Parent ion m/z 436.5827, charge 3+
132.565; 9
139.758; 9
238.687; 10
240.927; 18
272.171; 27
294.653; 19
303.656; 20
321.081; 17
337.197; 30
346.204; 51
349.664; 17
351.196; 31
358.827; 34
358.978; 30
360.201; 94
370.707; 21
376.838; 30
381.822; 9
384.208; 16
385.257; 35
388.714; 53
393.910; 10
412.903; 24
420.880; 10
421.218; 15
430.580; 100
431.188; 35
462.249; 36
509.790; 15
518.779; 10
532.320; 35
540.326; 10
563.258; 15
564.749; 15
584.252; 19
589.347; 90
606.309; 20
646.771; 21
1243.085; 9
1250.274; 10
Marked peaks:
272.171 y2 +PR
385.257 y3 +L
532.320 y4 +F
589.347 y5 +G
412.903 y11^3+
462.249 b4
606.309 b6 +GS
303.656 b6^2+
360.201 b7^2+ +L
388.714 b8^2+ +G
518.779 b10^2+ +FL
294.653 b6-H2O^2+
351.196 b7-H2O^2+
509.790 b10-H2O^2+
430.580 precursor-H2O^3+
Top hit: APRHGSLGFLPR (very strong)
Modifications: none; Molecular formula: C59H94N20O14; Calculated mass: 1306.7258 Da; Cleavages seen: 7 of 11; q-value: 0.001

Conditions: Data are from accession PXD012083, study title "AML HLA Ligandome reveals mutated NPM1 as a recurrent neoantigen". The sample derives from Homo sapiens. Was there a digestion step? No, the peptides were measured without protease treatment. Fragmentation was done with CID.